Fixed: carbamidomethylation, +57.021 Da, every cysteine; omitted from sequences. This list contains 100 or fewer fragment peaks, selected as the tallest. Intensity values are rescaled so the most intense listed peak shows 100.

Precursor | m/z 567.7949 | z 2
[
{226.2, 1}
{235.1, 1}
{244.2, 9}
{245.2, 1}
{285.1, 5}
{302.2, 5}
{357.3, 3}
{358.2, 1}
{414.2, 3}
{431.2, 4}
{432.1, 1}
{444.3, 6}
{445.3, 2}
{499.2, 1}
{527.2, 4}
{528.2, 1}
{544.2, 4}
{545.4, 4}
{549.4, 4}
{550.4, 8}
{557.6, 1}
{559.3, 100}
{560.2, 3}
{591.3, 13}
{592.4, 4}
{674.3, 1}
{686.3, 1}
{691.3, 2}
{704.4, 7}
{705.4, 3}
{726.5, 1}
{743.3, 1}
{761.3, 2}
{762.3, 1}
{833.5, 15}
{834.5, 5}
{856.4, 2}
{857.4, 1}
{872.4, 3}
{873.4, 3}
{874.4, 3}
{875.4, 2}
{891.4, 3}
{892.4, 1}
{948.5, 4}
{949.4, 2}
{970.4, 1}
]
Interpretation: WDELFSLPK (confidence 99%)
PTMs: none; Mass error: -0.4 ppm; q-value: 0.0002
Fragment assignments: {"244.2": "y2+", "285.1": "b2-NH3+", "302.2": "b2+", "357.3": "y3+", "414.2": "b3-NH3+", "431.2": "b3+", "432.1": "b3+ 13C", "444.3": "y4+", "445.3": "y4+ 13C", "527.2": "b4-NH3+", "528.2": "b4-NH3+ 13C", "544.2": "b4+", "591.3": "y5+", "592.4": "y5+ 13C", "691.3": "b5+", "704.4": "y6+", "705.4": "y6+ 13C", "833.5": "y7+", "834.5": "y7+ 13C", "874.4": "b7-NH3+", "875.4": "b7-NH3+ 13C", "891.4": "b7+", "892.4": "b7+ 13C", "948.5": "y8+", "949.4": "y8+ 13C"}

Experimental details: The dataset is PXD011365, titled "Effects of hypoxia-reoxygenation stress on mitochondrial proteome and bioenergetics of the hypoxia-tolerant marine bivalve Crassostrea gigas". The sample analysed here came from Magallana gigas. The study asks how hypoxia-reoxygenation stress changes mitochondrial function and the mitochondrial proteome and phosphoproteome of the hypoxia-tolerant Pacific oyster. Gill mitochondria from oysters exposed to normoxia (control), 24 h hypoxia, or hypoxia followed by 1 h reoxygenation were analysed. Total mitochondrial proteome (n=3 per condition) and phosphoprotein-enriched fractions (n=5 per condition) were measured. Conditions of this sample: material: gill mitochondria; extract: phosphoprotein-enriched mitochondrial proteins. The peptides come from proteins digested with trypsin. Fragment m/z values are accurate only to about 0.5.